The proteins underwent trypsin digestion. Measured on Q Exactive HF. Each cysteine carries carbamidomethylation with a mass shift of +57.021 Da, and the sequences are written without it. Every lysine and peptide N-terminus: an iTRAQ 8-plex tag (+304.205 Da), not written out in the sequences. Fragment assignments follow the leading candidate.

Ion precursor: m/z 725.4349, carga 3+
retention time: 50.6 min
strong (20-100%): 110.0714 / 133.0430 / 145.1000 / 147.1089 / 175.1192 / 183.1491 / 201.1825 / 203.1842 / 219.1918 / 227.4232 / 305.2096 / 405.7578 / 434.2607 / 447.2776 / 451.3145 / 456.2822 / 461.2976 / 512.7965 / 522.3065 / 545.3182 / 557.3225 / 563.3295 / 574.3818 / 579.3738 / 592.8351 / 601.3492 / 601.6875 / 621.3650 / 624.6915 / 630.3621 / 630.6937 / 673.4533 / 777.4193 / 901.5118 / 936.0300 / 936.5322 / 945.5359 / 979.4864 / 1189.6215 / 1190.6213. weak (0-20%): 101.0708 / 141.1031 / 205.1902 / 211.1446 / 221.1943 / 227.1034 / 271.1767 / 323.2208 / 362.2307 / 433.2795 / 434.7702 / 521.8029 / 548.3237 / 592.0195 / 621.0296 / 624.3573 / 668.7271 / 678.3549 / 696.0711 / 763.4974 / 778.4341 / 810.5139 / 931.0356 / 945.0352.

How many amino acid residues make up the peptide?
Length: 16 residues.

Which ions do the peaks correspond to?
ion	m/z
y1	451.3145
y3	579.3738
y5	763.4974
b1	362.2307
b2	461.2976
b3	574.3818
b4	673.4533
b5	810.5139
b5²⁺	405.7578
b6²⁺	456.2822
b7²⁺	521.8029
b8²⁺	557.3225
b9²⁺	592.8351
b6-H2O²⁺	447.2776
b7-H2O²⁺	512.7965
b8-H2O²⁺	548.3237
imm Q	101.0708
imm H	110.0714
whole tag	305.2096
b7²⁺ 13C	522.3065

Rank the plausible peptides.
1) GVIVHTMAAVQALGAK	0.99

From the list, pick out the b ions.
b1, b2, b3, b4, b5, b6, b7, b8 and b9.

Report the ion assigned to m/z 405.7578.
The signal at m/z 405.7578 is annotated b5²⁺: the first 5 residues (GVIVH), charge 2+.

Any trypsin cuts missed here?
Count: 0.

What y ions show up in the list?
y1, y3 and y5.